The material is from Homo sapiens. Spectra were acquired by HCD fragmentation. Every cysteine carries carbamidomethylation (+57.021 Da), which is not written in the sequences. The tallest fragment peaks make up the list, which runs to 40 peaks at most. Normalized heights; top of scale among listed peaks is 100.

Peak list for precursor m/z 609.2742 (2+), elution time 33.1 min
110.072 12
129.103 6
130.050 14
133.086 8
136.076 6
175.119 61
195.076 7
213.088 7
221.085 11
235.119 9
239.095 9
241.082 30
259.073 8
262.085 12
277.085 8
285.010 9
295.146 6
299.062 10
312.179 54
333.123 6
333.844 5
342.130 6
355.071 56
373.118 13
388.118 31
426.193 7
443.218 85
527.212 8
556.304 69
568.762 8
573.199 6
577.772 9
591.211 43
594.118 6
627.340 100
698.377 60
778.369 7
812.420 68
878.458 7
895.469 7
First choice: GSEMN[Deamidated]AALMHR, probability 90%; or GSEMNAALMHR isolated at M+1, probability 5%
The 1 Da shift has two readings: isotope or deamidation.
Chemical formula: C48H80N16O17S2
Calculated mass: 1216.5329 Da
Bonds covered: 6 of 10
Protein: GRB2-related adapter protein 2 (GRAP2, O75791)
Protein positions: 249-259
Protein's organism: Homo sapiens
Measured neutral mass: 1216.534 Da
Labelled peaks for the leading candidate:
immonium H 110.07
y1 175.12
y2 312.18
y3-NH3 426.19
y3 443.22
y4 556.30
b6-H2O 573.20
b6 591.21
y5 627.34
y6 698.38